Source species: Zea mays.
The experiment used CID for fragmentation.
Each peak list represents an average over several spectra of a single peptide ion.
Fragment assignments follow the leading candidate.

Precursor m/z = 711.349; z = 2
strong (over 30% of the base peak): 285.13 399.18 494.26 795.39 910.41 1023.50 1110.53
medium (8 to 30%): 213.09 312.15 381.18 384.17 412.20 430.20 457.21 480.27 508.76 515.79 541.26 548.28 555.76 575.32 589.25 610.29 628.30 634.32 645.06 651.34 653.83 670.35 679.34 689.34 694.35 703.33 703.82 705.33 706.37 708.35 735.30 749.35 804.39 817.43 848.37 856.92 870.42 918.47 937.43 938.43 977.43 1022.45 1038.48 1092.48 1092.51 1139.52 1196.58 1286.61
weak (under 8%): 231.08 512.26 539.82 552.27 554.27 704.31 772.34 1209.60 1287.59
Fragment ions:
y4: 552.27
y5 +V: 651.34
y6 +G: 708.35
y7 +S: 795.39
y8 +D: 910.41
y9 +I: 1023.50
y10 +S: 1110.53
y10++: 555.76
y11 +V: 1209.60
y12++ +P: 653.83
b2 +DP: 213.09
b3 +V: 312.15
b4 +S: 399.18
b5 +I: 512.26
b9: 870.42
y5-NH3: 634.32
y10-H2O: 1092.51
b4-H2O: 381.18
b5-H2O: 494.26
Interpretation: DPVSIDSGVTFER
Probability correct: 99%
Mods: none; Formula: C61H96N16O23; Bonds covered: 9 of 12; Order taken from the database: T10-R13